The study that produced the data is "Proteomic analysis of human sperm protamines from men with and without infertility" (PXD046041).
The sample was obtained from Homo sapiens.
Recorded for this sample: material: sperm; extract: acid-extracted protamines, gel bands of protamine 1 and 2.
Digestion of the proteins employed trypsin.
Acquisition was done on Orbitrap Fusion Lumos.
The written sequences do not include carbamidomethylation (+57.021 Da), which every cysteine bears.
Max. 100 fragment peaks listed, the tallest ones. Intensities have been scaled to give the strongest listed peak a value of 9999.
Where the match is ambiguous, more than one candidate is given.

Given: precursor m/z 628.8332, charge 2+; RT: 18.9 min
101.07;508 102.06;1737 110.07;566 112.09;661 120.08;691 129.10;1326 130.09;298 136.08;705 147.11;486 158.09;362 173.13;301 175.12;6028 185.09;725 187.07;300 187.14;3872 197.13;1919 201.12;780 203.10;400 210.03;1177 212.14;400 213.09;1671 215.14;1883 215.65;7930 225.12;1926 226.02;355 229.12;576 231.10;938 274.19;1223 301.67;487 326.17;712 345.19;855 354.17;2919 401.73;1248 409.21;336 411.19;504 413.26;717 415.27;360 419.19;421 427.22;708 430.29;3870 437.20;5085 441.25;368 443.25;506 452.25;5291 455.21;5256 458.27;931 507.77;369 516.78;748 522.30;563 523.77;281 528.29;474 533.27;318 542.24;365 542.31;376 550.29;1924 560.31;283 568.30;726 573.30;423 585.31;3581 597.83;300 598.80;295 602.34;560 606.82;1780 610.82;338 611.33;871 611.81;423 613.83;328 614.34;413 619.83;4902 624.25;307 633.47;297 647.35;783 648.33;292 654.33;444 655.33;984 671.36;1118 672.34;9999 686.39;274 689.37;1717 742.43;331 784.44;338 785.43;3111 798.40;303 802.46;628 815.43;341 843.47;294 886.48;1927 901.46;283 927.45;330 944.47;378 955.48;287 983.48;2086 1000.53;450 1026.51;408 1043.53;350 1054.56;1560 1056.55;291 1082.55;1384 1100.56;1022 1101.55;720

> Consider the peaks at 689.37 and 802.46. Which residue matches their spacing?
gap=113.09; residue=leucine or isoleucine (L/I); residue mass=113.08

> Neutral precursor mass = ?
A neutral mass of 1255.652 Da follows from (m/z − 1.00728) × 2.

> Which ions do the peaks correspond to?
672.34 y6-NH3
175.12 y1
452.25 y8++
455.21 b4
437.20 b4-H2O
619.83 precursor-H2O++
187.14 TL-CO internal
430.29 y3
585.31 y5-NH3
785.43 y7-NH3
354.17 b3
983.48 b9
886.48 y8-NH3
225.12 b2
550.29 b5-H2O
197.13 a2
215.14 TL internal
102.06 immonium E
689.37 y6
213.09 ET-H2O internal
1054.56 a10
1082.55 b10
401.73 y7++
274.19 y2
671.36 y6-H2O
655.33 b6
231.10 ET internal
345.19 y6++
201.12 LS internal
516.78 y9++
568.30 b5
413.26 y3-NH3
326.17 a3
427.22 a4
112.09 immonium R-NH3
802.46 y7
602.34 y5
101.07 immonium Q
443.25 y8-H2O++
301.67 y5++
528.29 y4-NH3
203.10 ET-CO internal
507.77 y9-H2O++
158.09 y1-NH3
784.44 y7-H2O
173.13 LS-CO internal
955.48 a9

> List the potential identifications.
[-17.0265]-QLETLSGDRVR
Reliability: confident